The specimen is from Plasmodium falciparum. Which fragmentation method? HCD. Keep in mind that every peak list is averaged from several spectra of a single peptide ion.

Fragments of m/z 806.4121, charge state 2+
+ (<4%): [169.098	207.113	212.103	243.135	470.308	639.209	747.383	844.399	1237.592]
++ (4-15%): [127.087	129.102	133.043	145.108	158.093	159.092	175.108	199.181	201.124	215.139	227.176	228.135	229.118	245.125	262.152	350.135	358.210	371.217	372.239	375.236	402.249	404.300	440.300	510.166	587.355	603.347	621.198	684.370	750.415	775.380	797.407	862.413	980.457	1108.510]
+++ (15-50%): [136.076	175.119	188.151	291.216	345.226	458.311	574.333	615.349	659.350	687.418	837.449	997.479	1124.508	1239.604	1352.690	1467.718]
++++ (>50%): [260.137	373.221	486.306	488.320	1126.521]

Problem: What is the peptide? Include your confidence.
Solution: (+144.10)-DLIEC(+57.02)SFDLLSR (prob. 99%)

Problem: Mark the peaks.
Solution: 133.043 imm. C(cam); 145.108 tag ion; 158.093 y1-NH3; 175.119 y1; 199.181 int. LI-CO; 201.124 int. LS; 215.139 int. IE-CO; 227.176 int. LI; 229.118 int. DL; 243.135 int. IE; 245.125 y2-NH3; 260.137 b1; 262.152 y2; 345.226 a2; 350.135 int. SFD; 358.210 y3-NH3; 373.221 b2; 375.236 y3; 458.311 a3; 470.308 y4-H2O; 486.306 b3; 488.320 y4; 510.166 int. C(+57.02)SFD; 587.355 a4; 603.347 y5; 615.349 b4; 747.383 a5; 750.415 y6; 775.380 b5; 797.407 prec-H2O 2+; 837.449 y7; 844.399 b6-H2O; 862.413 b6; 980.457 y8-NH3; 997.479 y8; 1108.510 y9-H2O; 1124.508 b8; 1126.521 y9; 1237.592 b9; 1239.604 y10; 1352.690 y11

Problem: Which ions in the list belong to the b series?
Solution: b1, b2, b3, b4, b5, b6, b8 and b9.